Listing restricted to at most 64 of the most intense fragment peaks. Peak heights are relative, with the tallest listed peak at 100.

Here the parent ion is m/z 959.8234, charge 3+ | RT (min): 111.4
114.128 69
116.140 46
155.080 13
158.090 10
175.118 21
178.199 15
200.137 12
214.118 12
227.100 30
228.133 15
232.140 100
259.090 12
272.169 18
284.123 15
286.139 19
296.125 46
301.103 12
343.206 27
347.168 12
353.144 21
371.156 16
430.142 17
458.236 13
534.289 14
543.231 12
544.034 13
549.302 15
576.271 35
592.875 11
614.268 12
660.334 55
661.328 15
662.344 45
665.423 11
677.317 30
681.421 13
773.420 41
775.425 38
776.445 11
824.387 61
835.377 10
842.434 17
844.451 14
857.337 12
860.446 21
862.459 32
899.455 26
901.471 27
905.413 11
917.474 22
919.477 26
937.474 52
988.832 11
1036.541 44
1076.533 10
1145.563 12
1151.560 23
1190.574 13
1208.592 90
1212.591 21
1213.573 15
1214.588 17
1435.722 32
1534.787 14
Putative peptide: [Dimethyl]-LFENQLSGPESIVNIGDVLFTGTADGR
Confidence in the match: very likely
Other possibilities: none found
PTMs: dimethylation on the N-terminus | Calculated monoisotopic mass: 2876.4556 Da | Mass error: -2.5 ppm | Bonds covered: 16 of 26 | From protein: Adipocyte plasma membrane-associated protein (Apmap, Q9D7N9) | Protein positions: 93-119 | Species: Mus musculus | Residues the ladder does not order: L1-Q5, P9-I12, N14-I15, G22-A24
What each peak is: 175.118 y1, 232.140 y2, 347.168 y3, 576.271 y6, 677.317 y7, 824.387 y8, 937.474 y9, 1036.541 y10, 1151.560 y11, 1208.592 y12, 1435.722 y14, 1534.787 y15, 660.334 b5, 773.420 b6, 860.446 b7, 917.474 b8, 158.090 y1-NH3, 1190.574 y12-H2O, 842.434 b7-H2O, 899.455 b8-H2O, 1212.591 b11-H2O, 1213.573 b11-NH3, 114.128 a1, 155.080 int. GP, 200.137 int. NI-CO, 214.118 int. VN, 227.100 int. PE, 228.133 int. NI, 284.123 int. GPE, 286.139 int. IGD, 371.156 int. SGPE

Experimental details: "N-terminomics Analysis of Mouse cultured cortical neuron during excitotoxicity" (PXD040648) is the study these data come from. Sampled organism(s): Mus musculus. Enzyme: trypsin. The mass spectrometer used was LTQ Orbitrap, with HCD as the fragmentation method.